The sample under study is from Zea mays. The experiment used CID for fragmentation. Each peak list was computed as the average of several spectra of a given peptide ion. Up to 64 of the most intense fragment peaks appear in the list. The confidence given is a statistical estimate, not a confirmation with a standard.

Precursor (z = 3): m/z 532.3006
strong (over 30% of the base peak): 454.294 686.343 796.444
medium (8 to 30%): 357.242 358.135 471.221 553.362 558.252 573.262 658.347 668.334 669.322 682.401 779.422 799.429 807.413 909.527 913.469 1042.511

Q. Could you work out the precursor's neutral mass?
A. 1593.880 Da, the result of (m/z minus 1.00728) times 3.

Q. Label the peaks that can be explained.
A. 357.242 = y3, 358.135 = int. PME, 454.294 = y4, 471.221 = int. PMEL, 553.362 = y5, 573.262 = b5, 658.347 = a6, 668.334 = b12²⁺, 669.322 = b6-NH3, 682.401 = y6, 686.343 = b6, 779.422 = y7-NH3, 796.444 = y7, 799.429 = b7, 909.527 = y8, 913.469 = b8, 1042.511 = b9

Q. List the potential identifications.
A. KSPMELINEVPPIK, very strong, 99%

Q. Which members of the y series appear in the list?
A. y3, y4, y5, y6, y7 and y8.

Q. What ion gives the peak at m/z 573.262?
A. Assignment for m/z 573.262: b5, i.e. the first 5 residues (KSPME), charge 1+.